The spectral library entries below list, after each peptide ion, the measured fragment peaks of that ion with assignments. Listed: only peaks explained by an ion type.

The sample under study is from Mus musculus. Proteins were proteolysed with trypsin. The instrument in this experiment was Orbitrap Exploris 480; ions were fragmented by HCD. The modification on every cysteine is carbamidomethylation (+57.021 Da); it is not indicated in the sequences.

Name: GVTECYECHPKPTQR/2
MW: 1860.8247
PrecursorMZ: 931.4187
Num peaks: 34
129.102 13 a(2)
133.043 4 Imm-C(cam)
157.096 7 b(2)
175.119 18 y(1)
231.097 5 TE internal
240.134 8 b(3)-H2O
258.144 9 b(3)
369.176 7 b(4)-H2O
387.186 4 b(4)
391.128 6 TEC internal
453.142 6 ECY internal
484.252 8 y(4)-NH3
501.277 72 y(4)
547.215 4 b(5)
629.371 10 y(5)
658.315 6 y(10)++
709.398 7 y(6)-NH3
726.424 100 y(6)
738.329 11 y(11)++
738.829 12 y(11)++ isotope
802.847 7 y(12)++
839.319 3 b(7)
853.374 16 y(13)++
863.482 24 y(7)
922.416 5 precursor-H2O++
922.911 10 precursor-NH3++
1023.513 22 y(8)
1108.417 14 a(9)
1136.410 18 b(9)
1152.556 17 y(9)
1315.618 12 y(10)
1361.565 9 b(11)
1475.652 9 y(11)
1476.646 9 y(11) isotope
Assignment confidence: firm

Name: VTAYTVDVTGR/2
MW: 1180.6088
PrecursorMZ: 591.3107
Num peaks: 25
136.075 37 Imm-Y
145.097 10 TA-CO internal
173.092 10 TA internal
173.128 46 a(2)
175.119 19 y(1)
183.113 66 b(2)-H2O
201.123 32 b(2)
207.113 13 AY-CO internal
232.140 5 y(2)
235.106 6 AY internal
254.150 47 b(3)-H2O
265.118 7 YT internal
316.157 11 y(3)-NH3
318.143 7 TAY-H2O internal
333.187 10 y(3)
336.155 7 TAY internal
432.256 47 y(4)
547.282 52 y(5)
628.342 25 y(6)-H2O
646.351 48 y(6)
747.398 100 y(7)
892.450 7 y(8)-H2O
910.461 68 y(8)
981.499 87 y(9)
1082.547 20 y(10)
Assignment confidence: firm

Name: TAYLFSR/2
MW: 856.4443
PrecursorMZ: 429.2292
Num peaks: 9
120.081 35 Imm-F
136.075 100 Imm-Y
145.097 68 a(2)
173.092 28 b(2)
175.119 44 y(1)
245.125 13 y(2)-NH3
409.219 37 y(3)
522.303 41 y(4)
685.366 66 y(5)
Assignment confidence: good

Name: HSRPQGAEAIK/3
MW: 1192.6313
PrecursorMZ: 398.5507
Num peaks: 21
110.071 77 Imm-H
129.102 55 y(1)-H2O
130.086 58 y(1)-NH3
147.113 51 y(1)
201.087 5 AE internal
332.170 6 b(6)++
367.688 25 b(7)++
381.199 5 b(3)
392.549 6 precursor-H2O+++
392.883 6 precursor-H2O+++ isotope
423.205 15 b(8)-H2O++
432.209 100 b(8)++
458.723 16 b(9)-H2O++
459.219 8 b(9)-NH3++
467.727 71 b(9)++
528.792 19 y(10)++
734.370 5 b(7)
835.418 5 a(8)
863.412 31 b(8)
906.448 12 a(9)
934.447 32 b(9)
Assignment confidence: firm

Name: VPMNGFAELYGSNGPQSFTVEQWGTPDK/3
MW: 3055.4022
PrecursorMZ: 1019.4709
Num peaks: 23
120.081 27 Imm-F
129.102 46 y(1)-H2O
136.075 42 Imm-Y
147.113 30 y(1)
197.128 15 b(2)
226.119 28 PQ internal
262.140 15 y(2)
283.140 19 GPQ internal
359.192 100 y(3)
460.240 27 y(4)
517.260 36 y(5)
703.338 37 y(6)
814.374 16 y(7)-NH3
831.397 21 y(7)
846.380 37 b(8)
942.431 20 b(9)-NH3
959.462 37 b(9)
960.448 58 y(8)
1059.510 26 y(9)
1122.527 24 b(10)
1160.554 50 y(10)
1307.633 32 y(11)
1394.658 33 y(12)
Assignment confidence: firm

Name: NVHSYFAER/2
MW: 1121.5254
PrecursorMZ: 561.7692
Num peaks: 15
110.071 100 Imm-H
120.081 18 Imm-F
136.075 17 Imm-Y
158.092 12 y(1)-NH3
175.119 48 y(1)
186.124 44 a(2)
225.097 13 HS internal
333.166 15 b(3)-H2O
351.178 9 b(3)
446.208 28 y(7)-H2O++
455.211 36 y(7)++
522.265 14 y(4)
685.329 33 y(5)
772.361 96 y(6)
909.417 47 y(7)
Assignment confidence: firm